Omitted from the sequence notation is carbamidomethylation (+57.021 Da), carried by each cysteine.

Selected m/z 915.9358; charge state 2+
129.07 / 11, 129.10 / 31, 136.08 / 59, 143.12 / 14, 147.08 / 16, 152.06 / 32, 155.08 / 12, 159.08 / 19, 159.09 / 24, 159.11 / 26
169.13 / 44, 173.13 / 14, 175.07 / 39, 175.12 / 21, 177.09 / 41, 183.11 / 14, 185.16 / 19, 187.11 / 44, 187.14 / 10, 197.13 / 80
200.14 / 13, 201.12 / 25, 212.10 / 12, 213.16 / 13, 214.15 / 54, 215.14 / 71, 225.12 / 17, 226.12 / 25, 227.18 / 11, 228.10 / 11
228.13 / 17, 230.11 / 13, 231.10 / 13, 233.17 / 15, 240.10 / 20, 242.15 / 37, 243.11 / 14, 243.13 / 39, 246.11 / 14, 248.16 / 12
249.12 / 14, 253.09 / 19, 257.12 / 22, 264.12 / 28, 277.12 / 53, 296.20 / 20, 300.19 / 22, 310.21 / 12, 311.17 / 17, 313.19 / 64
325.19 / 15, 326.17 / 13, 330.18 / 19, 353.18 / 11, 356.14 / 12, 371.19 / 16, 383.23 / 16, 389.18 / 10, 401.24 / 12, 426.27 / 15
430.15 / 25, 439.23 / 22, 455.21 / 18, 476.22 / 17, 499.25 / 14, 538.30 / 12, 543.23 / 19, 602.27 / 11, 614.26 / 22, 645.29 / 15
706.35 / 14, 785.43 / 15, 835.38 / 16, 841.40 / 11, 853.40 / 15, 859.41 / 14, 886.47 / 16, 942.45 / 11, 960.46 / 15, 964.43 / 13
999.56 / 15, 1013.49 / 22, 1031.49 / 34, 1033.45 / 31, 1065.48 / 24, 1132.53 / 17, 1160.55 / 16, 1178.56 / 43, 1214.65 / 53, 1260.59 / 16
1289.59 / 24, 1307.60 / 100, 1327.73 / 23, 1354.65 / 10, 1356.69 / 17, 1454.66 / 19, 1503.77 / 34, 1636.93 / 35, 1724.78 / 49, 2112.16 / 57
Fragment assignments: 177.09 y2+, 264.12 y3+, 243.13 b2+, 602.27 b5+, 859.41 b7+, 960.46 b8+, 1031.49 b9+, 1178.56 b10+, 1307.60 b11+, 1454.66 b12+, 159.08 y2-H2O+, 246.11 y3-H2O+, 853.40 y8-H2O+, 225.12 b2-H2O+, 326.17 b3-H2O+, 455.21 b4-H2O+, 841.40 b7-H2O+, 942.45 b8-H2O+, 1013.49 b9-H2O+, 1160.55 b10-H2O+, 1289.59 b11-H2O+, 645.29 b11-H2O++, 1724.78 b15-NH3+, 215.14 a2+
Hits:
* ELTEEKETAFEFLSSA - 99%
PTMs: none | Monoisotopic mass: 1829.8571 Da | Bonds covered: 10 of 15 | Protein: Malate dehydrogenase, cytoplasmic (Mdh1, P14152) | Protein positions: 319-334 | Neutral mass: 1829.857 Da | Order not shown by the fragments: E1-L2, T3-E5, K6-E7, S15-A16

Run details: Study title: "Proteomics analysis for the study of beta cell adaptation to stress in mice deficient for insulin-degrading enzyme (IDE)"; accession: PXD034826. Species: Mus musculus. The protease here was trypsin. Run on timsTOF. Fragment m/z values are singly charged equivalents where a charge could be assigned, and as recorded otherwise.